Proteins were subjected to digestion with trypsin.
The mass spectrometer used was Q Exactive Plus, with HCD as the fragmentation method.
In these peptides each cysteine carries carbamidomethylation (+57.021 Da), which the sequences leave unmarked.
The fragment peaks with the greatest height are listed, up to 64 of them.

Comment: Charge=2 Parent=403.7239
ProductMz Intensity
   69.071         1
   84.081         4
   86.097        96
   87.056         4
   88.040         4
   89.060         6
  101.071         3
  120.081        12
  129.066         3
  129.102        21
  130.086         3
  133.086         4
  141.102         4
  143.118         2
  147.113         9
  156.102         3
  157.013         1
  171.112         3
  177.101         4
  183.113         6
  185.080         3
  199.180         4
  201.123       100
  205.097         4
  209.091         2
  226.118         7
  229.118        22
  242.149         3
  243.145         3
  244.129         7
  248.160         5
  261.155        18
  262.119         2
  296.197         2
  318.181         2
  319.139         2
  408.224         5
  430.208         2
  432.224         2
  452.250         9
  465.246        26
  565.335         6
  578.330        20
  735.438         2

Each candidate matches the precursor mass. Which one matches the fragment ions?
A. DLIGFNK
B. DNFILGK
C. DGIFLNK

A
The matched b and y ions number 6 for A, 1 for B and 2 for C.

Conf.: 99%
Ions assigned:
  84.081 imm(K-17)
  86.097 imm(L/I)
  87.056 imm(N)
  88.040 a1
  120.081 imm(F)
  129.102 y1-18
  130.086 y1-17
  143.118 int(IG-28)
  147.113 y1
  171.112 int(IG)
  177.101 int(GF-28)
  201.123 a2
  205.097 int(GF)
  229.118 b2
  243.145 y2-18
  244.129 y2-17
  261.155 y2
  262.119 int(FN)
  318.181 int(IGF)
  319.139 int(GFN)
  408.224 y3
  432.224 int(IGFN)
  465.246 y4
  578.330 y5